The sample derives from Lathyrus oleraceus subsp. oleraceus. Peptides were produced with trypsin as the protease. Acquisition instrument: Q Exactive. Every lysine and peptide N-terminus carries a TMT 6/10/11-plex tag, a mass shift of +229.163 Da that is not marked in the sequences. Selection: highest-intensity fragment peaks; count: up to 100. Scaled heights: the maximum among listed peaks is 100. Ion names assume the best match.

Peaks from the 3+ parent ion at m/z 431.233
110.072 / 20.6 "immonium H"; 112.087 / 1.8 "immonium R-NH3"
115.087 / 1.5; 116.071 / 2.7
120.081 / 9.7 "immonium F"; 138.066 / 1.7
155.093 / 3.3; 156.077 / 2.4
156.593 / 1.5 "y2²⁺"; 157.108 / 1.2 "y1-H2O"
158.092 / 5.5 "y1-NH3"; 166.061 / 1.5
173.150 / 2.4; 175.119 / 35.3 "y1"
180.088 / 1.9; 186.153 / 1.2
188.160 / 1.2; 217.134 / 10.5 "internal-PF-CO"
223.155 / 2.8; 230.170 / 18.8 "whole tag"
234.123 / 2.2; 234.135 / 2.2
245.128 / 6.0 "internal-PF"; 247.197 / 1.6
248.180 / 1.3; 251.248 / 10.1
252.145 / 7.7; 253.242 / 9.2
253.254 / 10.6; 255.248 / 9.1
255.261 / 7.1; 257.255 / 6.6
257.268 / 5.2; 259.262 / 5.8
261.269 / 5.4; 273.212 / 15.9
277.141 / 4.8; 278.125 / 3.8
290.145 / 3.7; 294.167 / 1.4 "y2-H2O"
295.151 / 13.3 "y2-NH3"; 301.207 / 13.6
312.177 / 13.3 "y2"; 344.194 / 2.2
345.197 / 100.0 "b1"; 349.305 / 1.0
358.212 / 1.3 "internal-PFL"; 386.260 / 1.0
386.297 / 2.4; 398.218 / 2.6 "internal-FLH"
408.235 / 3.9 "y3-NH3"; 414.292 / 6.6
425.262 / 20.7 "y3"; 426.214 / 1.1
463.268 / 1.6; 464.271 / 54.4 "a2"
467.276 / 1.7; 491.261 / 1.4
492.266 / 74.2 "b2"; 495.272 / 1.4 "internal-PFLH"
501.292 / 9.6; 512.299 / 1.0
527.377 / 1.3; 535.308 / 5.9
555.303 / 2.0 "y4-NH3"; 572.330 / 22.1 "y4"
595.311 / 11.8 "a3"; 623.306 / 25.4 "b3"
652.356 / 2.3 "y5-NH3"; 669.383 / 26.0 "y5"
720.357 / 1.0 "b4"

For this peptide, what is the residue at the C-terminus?
Arginine, symbol R.

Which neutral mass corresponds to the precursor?
It comes to 1290.677 Da, via (m/z − 1.00728) × 3.

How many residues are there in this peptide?
Number of residues: 8.

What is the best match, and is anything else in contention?
DFMPFLHR, probability 99%

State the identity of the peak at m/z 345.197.
The peak at m/z 345.197 is b1: the first residue (D), charge 1+.

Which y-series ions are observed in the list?
y1, y2, y3, y4 and y5.